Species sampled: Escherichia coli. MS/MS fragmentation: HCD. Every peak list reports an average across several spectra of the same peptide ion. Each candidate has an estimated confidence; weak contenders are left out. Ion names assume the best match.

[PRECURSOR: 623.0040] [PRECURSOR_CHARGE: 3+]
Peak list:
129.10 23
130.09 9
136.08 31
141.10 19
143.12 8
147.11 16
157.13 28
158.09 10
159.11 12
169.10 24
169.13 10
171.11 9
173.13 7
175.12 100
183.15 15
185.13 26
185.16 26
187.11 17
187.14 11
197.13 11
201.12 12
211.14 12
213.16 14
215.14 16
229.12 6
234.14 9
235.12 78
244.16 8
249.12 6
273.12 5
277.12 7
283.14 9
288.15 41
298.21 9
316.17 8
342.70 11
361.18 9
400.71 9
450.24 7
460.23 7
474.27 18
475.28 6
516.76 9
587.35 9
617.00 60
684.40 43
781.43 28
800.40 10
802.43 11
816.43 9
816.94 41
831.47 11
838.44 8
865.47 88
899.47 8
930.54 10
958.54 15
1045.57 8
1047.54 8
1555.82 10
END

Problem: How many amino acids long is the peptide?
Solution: Number of residues: 16.

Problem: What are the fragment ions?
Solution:
175.12  y1 +R
361.18  y3 +AD
474.27  y4 +I
587.35  y5 +I
684.40  y6 +P
342.70  y6++
831.47  y7 +F
930.54  y8 +V
1045.57  y9 +D
781.43  y13++
816.94  y14++ +A
865.47  y15++ +P
235.12  b2 +HP
158.09  y1-NH3
273.12  y2-NH3
288.15  b3-H2O
460.23  b8-H2O++
617.00  parent-H2O+++
141.10  internal PA-CO
157.13  internal IA-CO
169.10  internal PA
183.15  internal PI-CO
185.13  internal IA
211.14  internal PI
298.21  internal IIA
316.17  internal PAF
475.28  y4 isotope

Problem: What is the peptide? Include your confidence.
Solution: HPAFVNRDVFPIIADR
Chance of being right: 0.99
Other contenders: nothing close

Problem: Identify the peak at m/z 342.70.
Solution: The ion y6++ accounts for m/z 342.70: the last 6 residues (PIIADR), charge 2+.

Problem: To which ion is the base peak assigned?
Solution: m/z 175.12 is y1: the last residue (R), charge 1+.

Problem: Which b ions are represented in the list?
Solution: b2.

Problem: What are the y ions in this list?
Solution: y1, y3, y4, y5, y6, y7, y8, y9, y13, y14 and y15.